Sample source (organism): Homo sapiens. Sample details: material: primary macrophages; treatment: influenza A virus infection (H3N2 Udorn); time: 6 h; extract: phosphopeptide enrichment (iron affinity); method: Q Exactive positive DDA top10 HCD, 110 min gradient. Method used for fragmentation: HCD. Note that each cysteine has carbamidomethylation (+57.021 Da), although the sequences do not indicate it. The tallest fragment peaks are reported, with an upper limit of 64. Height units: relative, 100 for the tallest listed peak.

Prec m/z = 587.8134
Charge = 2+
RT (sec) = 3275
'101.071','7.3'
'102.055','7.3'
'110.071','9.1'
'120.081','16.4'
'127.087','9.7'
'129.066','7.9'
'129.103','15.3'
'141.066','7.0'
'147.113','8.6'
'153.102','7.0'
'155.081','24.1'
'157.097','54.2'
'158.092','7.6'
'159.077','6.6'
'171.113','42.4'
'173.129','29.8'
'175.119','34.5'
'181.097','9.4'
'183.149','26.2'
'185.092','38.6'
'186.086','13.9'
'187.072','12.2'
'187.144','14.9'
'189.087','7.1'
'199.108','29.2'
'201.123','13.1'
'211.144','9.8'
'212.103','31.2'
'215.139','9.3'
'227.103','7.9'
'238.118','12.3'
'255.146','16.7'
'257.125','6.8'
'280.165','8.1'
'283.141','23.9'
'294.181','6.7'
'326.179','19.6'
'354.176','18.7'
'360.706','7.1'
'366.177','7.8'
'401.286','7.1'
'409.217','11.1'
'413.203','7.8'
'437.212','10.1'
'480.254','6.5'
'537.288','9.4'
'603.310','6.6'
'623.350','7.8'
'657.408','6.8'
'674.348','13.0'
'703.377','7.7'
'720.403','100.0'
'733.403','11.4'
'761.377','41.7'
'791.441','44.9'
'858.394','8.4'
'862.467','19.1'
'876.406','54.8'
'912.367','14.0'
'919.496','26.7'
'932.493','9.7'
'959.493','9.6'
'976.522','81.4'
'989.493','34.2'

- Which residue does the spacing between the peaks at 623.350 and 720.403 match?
  Here the gap is 97.053, a match for proline (P) with its residue mass of 97.053.

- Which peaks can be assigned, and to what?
  175.119 is y1 +R; 409.217 is y3 +FS; 623.350 is y5 +TI; 720.403 is y6 +P; 360.706 is y6 2+; 791.441 is y7 +A; 919.496 is y9 +GA; 976.522 is y10 +G; 537.288 is y11 2+ +P; 199.108 is b2 +TP; 158.092 is y1-NH3; 703.377 is y6-NH3; 959.493 is y10-NH3; 480.254 is y10-NH3 2+; 181.097 is b2-H2O; 238.118 is b3-H2O; 366.177 is b5-H2O; 437.212 is b6-H2O; 171.113 is a2; 101.071 is internal-GA-CO; 127.087 is internal-PG-CO; 129.066 is internal-GA; 155.081 is internal-PG; 186.086 is internal-GGA; 187.144 is internal-TI-CO; 212.103 is internal-PGG; 215.139 is internal-TI; 257.125 is internal-GGAA; 283.141 is internal-PGGA; 354.176 is internal-PGGAA; 120.081 is imm F

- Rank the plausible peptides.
  TPGGAAPTIFSR
Estimated confidence: very strong
Other candidates: nothing close

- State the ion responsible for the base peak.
  The annotation at m/z 720.403 is y6, which stands for the last 6 residues (PTIFSR), charge 1+.

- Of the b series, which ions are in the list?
  b2.

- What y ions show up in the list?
  y1, y3, y5, y6, y7, y9, y10 and y11.